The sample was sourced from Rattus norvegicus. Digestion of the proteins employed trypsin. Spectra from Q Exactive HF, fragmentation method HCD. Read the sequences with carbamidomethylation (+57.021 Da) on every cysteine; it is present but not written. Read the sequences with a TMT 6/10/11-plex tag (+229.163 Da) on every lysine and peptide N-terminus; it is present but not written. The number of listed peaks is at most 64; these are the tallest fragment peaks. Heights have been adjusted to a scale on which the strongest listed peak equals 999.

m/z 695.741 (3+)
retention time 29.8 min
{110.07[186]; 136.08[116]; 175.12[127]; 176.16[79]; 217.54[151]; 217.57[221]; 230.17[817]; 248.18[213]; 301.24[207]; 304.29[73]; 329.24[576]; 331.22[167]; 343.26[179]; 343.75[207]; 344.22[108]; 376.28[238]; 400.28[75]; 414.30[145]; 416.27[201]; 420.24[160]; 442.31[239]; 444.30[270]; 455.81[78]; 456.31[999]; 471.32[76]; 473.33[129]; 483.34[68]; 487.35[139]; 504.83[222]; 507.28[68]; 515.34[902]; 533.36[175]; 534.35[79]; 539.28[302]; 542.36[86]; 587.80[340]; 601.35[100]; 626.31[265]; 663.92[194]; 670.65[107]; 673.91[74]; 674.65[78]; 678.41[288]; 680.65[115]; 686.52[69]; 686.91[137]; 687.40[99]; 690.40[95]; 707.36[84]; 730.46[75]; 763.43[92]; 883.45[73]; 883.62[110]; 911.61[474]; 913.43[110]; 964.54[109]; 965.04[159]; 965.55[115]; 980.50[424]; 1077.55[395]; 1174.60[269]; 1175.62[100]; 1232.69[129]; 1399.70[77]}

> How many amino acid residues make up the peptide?
15 residues.

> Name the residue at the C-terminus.
R (arginine).

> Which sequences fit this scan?
VKPQPPPSGLPPCPR (0.99)

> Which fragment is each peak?
175.12	y1
626.31	y5
883.45	y8
980.50	y9
1077.55	y10
539.28	y10²⁺
1174.60	y11
587.80	y11²⁺
1399.70	y13
329.24	b1
343.75	b2²⁺
911.61	b4
456.31	b4²⁺
504.83	b5²⁺
673.91	b9²⁺
730.46	b10²⁺
301.24	a1
230.17	whole tag